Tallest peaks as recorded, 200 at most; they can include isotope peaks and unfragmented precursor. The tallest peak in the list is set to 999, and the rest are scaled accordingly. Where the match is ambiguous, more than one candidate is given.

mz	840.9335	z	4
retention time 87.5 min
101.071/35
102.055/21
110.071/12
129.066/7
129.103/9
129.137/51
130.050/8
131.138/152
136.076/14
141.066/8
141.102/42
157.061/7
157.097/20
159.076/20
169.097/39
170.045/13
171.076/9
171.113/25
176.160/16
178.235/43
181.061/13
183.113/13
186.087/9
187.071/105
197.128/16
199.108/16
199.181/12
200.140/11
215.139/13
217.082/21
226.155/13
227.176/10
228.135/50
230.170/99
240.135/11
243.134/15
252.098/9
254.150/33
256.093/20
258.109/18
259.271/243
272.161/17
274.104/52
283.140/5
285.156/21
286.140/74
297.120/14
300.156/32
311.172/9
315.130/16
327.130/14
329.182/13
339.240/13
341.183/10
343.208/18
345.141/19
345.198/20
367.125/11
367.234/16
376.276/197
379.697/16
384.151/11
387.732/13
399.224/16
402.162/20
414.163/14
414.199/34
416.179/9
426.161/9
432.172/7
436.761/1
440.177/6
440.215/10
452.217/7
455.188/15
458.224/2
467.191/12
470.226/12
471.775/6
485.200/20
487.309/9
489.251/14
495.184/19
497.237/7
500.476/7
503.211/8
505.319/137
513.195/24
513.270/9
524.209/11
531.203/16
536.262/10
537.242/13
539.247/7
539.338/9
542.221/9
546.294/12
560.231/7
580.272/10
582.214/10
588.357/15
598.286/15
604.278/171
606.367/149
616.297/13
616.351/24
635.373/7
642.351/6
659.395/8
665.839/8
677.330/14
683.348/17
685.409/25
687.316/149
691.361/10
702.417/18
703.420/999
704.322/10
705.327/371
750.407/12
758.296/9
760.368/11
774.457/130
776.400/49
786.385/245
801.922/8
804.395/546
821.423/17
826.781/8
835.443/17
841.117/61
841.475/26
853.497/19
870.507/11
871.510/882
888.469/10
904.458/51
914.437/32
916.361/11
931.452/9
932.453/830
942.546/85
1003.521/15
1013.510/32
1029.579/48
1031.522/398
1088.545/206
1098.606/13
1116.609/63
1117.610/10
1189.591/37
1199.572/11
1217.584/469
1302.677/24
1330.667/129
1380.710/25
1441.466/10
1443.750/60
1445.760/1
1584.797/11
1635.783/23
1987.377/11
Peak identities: 376.276 y1 +K(+229.16); 505.319 y2 +E; 606.367 y3 +T; 703.420 y4 +P; 774.457 y5 +A; 387.732 y5^2; 871.510 y6 +P; 942.546 y7 +A; 471.775 y7^2; 1029.579 y8 +S; 1116.609 y9 +S; 1302.677 y11 +GE; 345.198 b1 +(+229.16)-D; 489.251 b3 +SG; 604.278 b4 +D; 705.327 b5 +T; 804.395 b6 +V; 932.453 b7 +Q; 1031.522 b8 +V; 1088.545 b9 +G; 1217.584 b10 +E; 1330.667 b11 +I; 1443.750 b12 +I; 487.309 y2-18; 588.357 y3-18; 685.409 y4-18; 343.208 y4-18^2; 853.497 y6-18; 1098.606 y9-18; 687.316 b5-18; 786.385 b6-18; 914.437 b7-18; 1013.510 b8-18; 1199.572 b10-18; 1584.797 b14-17; 677.330 a5; 776.400 a6; 904.458 a7; 1003.521 a8; 1189.591 a10; 129.066 internal GA; 129.103 internal VG-28; 141.066 internal GT-18; 141.102 internal AP-28; 157.097 internal VG; 159.076 internal GT; 169.097 internal AP; 171.113 internal IG; 186.087 internal GAG; 187.071 internal GE; 197.128 internal TI-18; 199.108 internal PT; 199.181 internal II-28; 200.140 internal VQ-28; 215.139 internal TI; 217.082 internal DT; 227.176 internal II; 228.135 internal VQ; 240.135 internal APA; 243.134 internal EI; 254.150 internal IGT-18; 256.093 internal GDT-18; 258.109 internal EGA; 272.161 internal IGT; 274.104 internal GDT; 285.156 internal QVG; 286.140 internal VGE; 300.156 internal GEI; 311.172 internal TVQ-18; 315.130 internal EGAG; 329.182 internal TVQ; 345.141 internal SEGA; 399.224 internal VGEI; 414.199 internal QVGE; 101.071 imm(Q); 102.055 imm(E); 230.170 cleaved tag; 129.137 reporter; 131.138 reporter; 1117.610 y9+i
Likeliest peptide: (+229.16)-DSGDTVQVGEIIGTISEGAGESSAPAPTEK(+229.16) (99%)
Error: +1.9 ppm
Cleavages seen: 21 of 29
Protein: Dihydrolipoyllysine-residue succinyltransferase component of 2-oxoglutarate dehydrogenase complex (odhB, P16263)
Protein positions: 61-90

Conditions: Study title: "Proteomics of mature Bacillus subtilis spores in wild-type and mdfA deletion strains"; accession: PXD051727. organism=Bacillus subtilis PY79. Experimental condition: strain: PY79; material: mature spores; extract: high pH reversed-phase peptide fraction; fraction: 2. Proteolysis was carried out with trypsin. Mass spectrometer: Orbitrap Fusion.